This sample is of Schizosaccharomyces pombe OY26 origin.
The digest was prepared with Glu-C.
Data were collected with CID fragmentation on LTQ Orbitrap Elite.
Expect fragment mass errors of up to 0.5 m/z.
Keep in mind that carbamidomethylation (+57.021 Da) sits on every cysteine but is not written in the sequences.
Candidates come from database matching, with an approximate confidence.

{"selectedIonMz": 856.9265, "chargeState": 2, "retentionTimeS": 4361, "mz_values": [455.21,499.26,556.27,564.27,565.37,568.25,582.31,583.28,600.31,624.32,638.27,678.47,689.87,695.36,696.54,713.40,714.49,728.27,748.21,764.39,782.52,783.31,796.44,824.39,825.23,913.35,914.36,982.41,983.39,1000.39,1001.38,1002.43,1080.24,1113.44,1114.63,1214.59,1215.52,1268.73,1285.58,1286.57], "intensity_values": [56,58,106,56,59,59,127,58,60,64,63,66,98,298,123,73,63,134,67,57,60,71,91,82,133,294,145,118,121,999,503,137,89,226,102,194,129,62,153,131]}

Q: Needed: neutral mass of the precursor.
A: Computed: 1711.838 Da. Method: (m/z − 1.00728) × 2.

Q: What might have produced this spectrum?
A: ISQVATISANGDTHIGE - 99%

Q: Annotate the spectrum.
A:
| m/z | ion |
|---|---|
| 455.21 | y4 |
| 556.27 | y5 |
| 728.27 | y7 |
| 913.35 | y9 |
| 1000.39 | y10 |
| 1113.44 | y11 |
| 1214.59 | y12 |
| 1285.58 | y13 |
| 499.26 | b5 |
| 600.31 | b6 |
| 713.40 | b7 |
| 824.39 | y8-H2O |
| 825.23 | y8-NH3 |
| 982.41 | y10-H2O |
| 983.39 | y10-NH3 |
| 582.31 | b6-H2O |
| 695.36 | b7-H2O |
| 782.52 | b8-H2O |
| 696.54 | b7-H2O isotope |
| 914.36 | y9 isotope |
| 1001.38 | y10 isotope |
| 1114.63 | y11 isotope |
| 1215.52 | y12 isotope |
| 1286.57 | y13 isotope |

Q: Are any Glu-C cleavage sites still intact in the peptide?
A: There are none.

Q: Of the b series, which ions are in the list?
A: b5, b6 and b7.

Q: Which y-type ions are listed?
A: y4, y5, y7, y9, y10, y11, y12 and y13.

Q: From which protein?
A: Heat shock protein 60, mitochondrial (hsp60, Q09864), residues 175 to 191.